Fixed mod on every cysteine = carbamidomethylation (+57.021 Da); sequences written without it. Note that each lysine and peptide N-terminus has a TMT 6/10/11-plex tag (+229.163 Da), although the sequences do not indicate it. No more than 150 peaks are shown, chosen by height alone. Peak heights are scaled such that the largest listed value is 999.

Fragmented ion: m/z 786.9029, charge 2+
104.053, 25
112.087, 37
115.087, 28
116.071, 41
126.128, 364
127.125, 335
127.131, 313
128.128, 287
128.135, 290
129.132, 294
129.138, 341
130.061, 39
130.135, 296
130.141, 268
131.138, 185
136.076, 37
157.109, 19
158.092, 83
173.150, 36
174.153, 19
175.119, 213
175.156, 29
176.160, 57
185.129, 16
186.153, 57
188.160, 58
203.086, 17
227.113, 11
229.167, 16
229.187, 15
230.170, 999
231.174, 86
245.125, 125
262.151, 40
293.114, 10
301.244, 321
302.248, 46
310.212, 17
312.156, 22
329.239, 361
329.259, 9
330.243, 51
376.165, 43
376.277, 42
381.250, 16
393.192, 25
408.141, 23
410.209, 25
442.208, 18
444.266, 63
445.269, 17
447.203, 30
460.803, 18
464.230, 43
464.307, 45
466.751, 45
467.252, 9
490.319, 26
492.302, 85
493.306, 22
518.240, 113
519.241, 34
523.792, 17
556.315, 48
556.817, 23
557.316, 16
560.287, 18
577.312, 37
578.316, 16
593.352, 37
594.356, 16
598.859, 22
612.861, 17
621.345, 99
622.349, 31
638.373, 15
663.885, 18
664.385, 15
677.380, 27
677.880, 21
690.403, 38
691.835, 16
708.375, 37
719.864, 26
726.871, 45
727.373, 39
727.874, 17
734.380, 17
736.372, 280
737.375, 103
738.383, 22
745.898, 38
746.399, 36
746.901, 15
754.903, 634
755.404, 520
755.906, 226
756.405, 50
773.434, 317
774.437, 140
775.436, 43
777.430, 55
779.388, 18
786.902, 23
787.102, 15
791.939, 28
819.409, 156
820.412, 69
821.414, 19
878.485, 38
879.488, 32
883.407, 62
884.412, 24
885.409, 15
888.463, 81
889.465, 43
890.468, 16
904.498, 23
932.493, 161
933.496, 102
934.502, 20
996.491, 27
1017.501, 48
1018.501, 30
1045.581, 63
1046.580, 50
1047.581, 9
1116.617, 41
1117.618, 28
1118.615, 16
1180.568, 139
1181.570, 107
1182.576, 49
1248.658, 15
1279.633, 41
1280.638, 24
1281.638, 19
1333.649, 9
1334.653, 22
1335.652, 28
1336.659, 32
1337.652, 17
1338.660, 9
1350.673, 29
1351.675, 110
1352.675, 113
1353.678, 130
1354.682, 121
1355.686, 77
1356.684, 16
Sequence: VYEDM[Oxidation]ILAMSR
Est. probability: 99%
Runners-up: none
PTMs: oxidation on M5
Chemical formula: C65[13C]4H114N15[15N]O21S2
Theoretical neutral mass: 1571.7890 Da
Matched intensity: 80%
Bond coverage: 10 of 10
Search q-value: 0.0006
Protein: Myomesin 2 (Myom2, Q14BI5)
Neutral mass: 1571.791 Da
Order not fixed by the main ion series: none
Peak identities:
104.053,Imm-M
112.087,Imm-R-17
126.128,reporter
127.125,reporter
127.131,reporter
128.128,reporter
128.135,reporter
129.132,reporter
129.138,reporter
130.135,reporter
130.141,reporter
131.138,reporter
136.076,Imm-Y
157.109,y1-18
158.092,y1-17
175.119,y1
230.170,tag ion
231.174,tag ion isotope
245.125,y2-17
262.151,y2
301.244,a1
302.248,a1 isotope
329.239,b1
330.243,b1 isotope
376.165,y3-17
393.192,y3
408.141,internal YED
447.203,y4-17
464.230,y4
464.307,a2
492.302,b2
493.306,b2 isotope
560.287,y5-17
577.312,y5
578.316,y5 isotope
593.352,a3
594.356,a3 isotope
621.345,b3
622.349,b3 isotope
690.403,y6
708.375,a4
736.372,b4
737.375,b4 isotope
738.383,b4 2nd isotope
754.903,parent-64^2+
755.404,parent-64^2+ isotope
755.906,parent-64^2+ 2nd isotope
756.405,parent-64^2+ 3rd isotope
773.434,y7-64
774.437,y7-64 isotope
775.436,y7-64 2nd isotope
786.902,parent^2+
819.409,b5-64
820.412,b5-64 isotope
821.414,b5-64 2nd isotope
883.407,b5
884.412,b5 isotope
885.409,b5 2nd isotope
888.463,y8-64
889.465,y8-64 isotope
890.468,y8-64 2nd isotope
932.493,b6-64
933.496,b6-64 isotope
934.502,b6-64 2nd isotope
996.491,b6
1017.501,y9-64
1018.501,y9-64 isotope
1045.581,b7-64
1046.580,b7-64 isotope
1047.581,b7-64 2nd isotope
1116.617,b8-64
1117.618,b8-64 isotope
1118.615,b8-64 2nd isotope
1180.568,y10-64
1181.570,y10-64 isotope
1182.576,y10-64 2nd isotope

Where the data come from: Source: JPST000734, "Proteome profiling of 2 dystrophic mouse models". Species sampled: Mus musculus. Conditions of this sample: strain: C57BL/6 background; material: tibialis anterior muscle; health: mixed: healthy and Duchenne muscular dystrophy models; time: 16 weeks of age; multiplexed genotypes: wild type, mdx, mdx52 (3 mice each); fraction: IEF fraction 37. The digesting enzyme was trypsin. Fragmentation: HCD; instrument: Q Exactive.